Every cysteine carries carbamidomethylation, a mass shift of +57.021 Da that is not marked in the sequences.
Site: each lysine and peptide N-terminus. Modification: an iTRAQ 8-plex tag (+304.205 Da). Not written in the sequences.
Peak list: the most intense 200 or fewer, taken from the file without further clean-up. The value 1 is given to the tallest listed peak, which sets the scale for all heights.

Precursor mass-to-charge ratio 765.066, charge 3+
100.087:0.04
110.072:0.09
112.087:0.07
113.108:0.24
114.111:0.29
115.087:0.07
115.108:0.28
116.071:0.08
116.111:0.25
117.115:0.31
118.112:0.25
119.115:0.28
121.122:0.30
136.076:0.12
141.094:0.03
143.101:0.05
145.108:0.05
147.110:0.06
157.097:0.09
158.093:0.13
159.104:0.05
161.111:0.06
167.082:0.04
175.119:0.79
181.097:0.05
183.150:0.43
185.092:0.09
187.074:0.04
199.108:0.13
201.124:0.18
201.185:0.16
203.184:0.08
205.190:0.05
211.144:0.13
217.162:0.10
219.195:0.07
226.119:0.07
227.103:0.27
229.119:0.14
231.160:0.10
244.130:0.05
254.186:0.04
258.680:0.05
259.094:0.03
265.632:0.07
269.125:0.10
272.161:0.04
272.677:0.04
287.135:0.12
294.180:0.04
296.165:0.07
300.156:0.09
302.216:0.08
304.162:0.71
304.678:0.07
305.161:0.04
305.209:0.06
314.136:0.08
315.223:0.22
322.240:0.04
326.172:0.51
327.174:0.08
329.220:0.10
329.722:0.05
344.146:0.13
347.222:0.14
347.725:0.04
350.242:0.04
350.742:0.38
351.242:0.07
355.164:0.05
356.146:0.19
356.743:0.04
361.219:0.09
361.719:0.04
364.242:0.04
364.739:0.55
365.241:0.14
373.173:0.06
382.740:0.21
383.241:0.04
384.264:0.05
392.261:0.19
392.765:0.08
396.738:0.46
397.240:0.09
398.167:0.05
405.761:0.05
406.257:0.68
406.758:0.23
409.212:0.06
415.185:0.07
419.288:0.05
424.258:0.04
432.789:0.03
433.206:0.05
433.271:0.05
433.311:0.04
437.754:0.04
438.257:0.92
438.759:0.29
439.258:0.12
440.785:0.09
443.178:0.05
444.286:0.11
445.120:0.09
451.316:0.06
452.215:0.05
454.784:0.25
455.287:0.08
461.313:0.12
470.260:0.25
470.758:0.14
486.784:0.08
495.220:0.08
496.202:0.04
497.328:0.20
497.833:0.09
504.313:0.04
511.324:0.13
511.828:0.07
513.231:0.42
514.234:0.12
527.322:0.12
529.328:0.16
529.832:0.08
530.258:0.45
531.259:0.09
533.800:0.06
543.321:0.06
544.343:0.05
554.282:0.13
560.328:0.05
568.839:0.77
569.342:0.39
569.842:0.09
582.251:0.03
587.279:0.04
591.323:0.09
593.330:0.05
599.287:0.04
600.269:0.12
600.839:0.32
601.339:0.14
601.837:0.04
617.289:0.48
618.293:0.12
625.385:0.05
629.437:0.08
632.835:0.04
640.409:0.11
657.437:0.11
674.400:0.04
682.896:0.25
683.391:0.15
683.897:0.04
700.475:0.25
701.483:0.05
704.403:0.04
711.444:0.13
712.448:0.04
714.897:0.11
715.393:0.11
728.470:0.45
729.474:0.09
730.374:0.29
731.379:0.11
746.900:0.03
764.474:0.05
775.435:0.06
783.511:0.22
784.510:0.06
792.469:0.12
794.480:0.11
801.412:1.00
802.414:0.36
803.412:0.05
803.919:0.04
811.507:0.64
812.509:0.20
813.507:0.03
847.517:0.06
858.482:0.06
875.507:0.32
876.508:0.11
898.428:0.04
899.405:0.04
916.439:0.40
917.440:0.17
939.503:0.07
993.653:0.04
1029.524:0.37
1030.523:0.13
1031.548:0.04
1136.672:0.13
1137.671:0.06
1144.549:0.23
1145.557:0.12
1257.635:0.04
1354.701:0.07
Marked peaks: immonium R-NH3 112.087; reporter 113.108; reporter 114.111; reporter 115.108; reporter 116.111; reporter 117.115; reporter 118.112; reporter 119.115; reporter 121.122; y1-NH3 158.093; y1 175.119; b1 2+ 231.160; y4 2+ 265.632; internal ALS 272.161; y2-NH3 287.135; b2-NH3 2+ 296.165; internal LDA 300.156; y2 304.162; b2 2+ 304.678; y2 13C 305.161; intact tag 305.209; internal SPE 314.136; internal PLD 326.172; internal PLD 13C 327.174; internal DLD 344.146; internal PEE 356.146; b3 2+ 361.219; b3 2+ 13C 361.719; b4 2+ 396.738; b4 2+ 13C 397.240; internal DLDA 415.185; y3 433.206; internal PLDL 439.258; internal SPEE 443.178; b1 461.313; b5 2+ 470.260; b5 2+ 13C 470.758; y4-NH3 513.231; y4-NH3 13C 514.234; y4 530.258; y4 13C 531.259; b2-CH4SO 544.343; internal PLDLD 554.282; b2-NH3 591.323; y5-H2O 599.287; y5-NH3 600.269; y5 617.289; y5 13C 618.293; b8 2+ 632.835; b3-CH4SO 657.437; b3-NH3 704.403; b4-CH4SO 728.470; b4-CH4SO 13C 729.474; y6 730.374; y6 13C 731.379; b10 2+ 746.900; a4 764.474; b4-NH3 775.435; b4 792.469; y7 801.412; y7 13C 802.414; y7 13C2 803.412; b5-CH4SO 875.507; b5-CH4SO 13C 876.508; y8-H2O 898.428; y8-NH3 899.405; y8 916.439; y8 13C 917.440; b5 939.503; y9 1029.524; y9 13C 1030.523; y10 1144.549; y10 13C 1145.557; y11 1257.635; y12 1354.701
Proposed sequence: RM[+15.9949]LAM[+15.9949]PLDLDALSPEER
Chance of being right: 99%
Chemical formula: C90[13C]7H165N26[15N]O32S2 | Intensity explained: 48% | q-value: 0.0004 | Protein: Mitochondrial ribosomal protein L55 (Predicted), isoform CRA_a (Mrpl55, A6HEY4) | Residues: 79-95 | Residues the ladder does not order: none

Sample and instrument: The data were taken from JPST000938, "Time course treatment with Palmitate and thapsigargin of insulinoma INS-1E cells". The material is from Rattus rattus. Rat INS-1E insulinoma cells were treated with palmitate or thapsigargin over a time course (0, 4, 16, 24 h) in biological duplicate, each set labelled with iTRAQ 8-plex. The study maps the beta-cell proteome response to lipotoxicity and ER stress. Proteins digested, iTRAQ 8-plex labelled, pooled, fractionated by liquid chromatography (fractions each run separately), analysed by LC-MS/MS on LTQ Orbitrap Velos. Conditions of this sample: material: INS-1E insulinoma cells; strain: INS-1E. The protein sample was treated with trypsin for digestion. Run on LTQ Orbitrap Velos, fragmented with HCD.